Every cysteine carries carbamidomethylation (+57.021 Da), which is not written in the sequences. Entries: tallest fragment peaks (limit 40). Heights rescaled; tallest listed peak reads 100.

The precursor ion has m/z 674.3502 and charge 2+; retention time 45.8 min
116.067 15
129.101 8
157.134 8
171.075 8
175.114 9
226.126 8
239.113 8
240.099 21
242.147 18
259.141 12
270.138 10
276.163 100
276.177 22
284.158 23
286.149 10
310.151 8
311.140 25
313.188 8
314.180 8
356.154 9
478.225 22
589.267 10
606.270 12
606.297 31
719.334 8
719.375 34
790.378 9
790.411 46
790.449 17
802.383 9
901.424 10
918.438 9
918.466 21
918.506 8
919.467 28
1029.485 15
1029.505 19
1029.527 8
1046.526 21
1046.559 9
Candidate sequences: {"STIQQALQSDTR": 0.99}
Modifications: none
Formula: C54H94N18O22
Calculated mass: 1346.6790 Da
Intensity explained: 49%
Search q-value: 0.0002
Peak identities:
* 171.075 = b(2)-H2O
* 259.141 = y(2)-NH3
* 276.163 = y(2)
* 284.158 = b(3)-H2O
* 313.188 = internal QAL
* 478.225 = y(4)
* 589.267 = y(5)-NH3
* 719.375 = y(6)
* 790.411 = y(7)
* 901.424 = y(8)-NH3
* 918.466 = y(8)
* 1029.505 = y(9)-NH3
* 1046.526 = y(9)

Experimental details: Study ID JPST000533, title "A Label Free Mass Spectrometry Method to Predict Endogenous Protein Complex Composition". The sample was taken from Arabidopsis thaliana. Proteins were cut into peptides with trypsin.